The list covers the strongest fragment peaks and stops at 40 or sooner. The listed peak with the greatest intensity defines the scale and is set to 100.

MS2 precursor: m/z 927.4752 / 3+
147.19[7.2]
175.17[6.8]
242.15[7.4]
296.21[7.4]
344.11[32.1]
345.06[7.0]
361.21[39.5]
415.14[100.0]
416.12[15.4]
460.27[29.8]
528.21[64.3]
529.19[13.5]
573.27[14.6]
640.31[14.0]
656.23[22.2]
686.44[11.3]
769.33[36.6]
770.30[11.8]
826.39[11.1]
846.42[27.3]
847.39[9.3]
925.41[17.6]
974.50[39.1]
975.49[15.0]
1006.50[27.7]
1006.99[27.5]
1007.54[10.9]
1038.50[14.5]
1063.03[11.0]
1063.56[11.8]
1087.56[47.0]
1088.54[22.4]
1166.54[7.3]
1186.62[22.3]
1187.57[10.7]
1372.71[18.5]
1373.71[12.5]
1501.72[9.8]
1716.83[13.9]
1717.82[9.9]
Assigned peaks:
y1: 175.17
b3: 344.11
y3: 361.21
b4: 415.14
b4 M+1: 416.12
y4: 460.27
b5: 528.21
b5 M+1: 529.19
y5: 573.27
b12(2+): 640.31
b6: 656.23
y6: 686.44
b7: 769.33
b7 M+1: 770.30
y7: 846.42
y8: 974.50
y8 M+1: 975.49
y17(2+): 1006.50
y18(2+): 1063.56
y9: 1087.56
y9 M+1: 1088.54
y10: 1186.62
y10 M+1: 1187.57
y11: 1372.71
y11 M+1: 1373.71
y12: 1501.72
y14: 1716.83
y14 M+1: 1717.82
ID: C[+39.9949]AEALQLPVVSQEWVIQC[+57.0215]LIVGER [0.70]
Observed mass: 2779.404 Da

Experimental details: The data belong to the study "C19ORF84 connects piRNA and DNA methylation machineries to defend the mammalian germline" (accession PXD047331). Taxon: Mus musculus. Digested with trypsin. MS instrument: Orbitrap Fusion Lumos | fragmentation: HCD. Fragment m/z values are accurate only to about 0.5.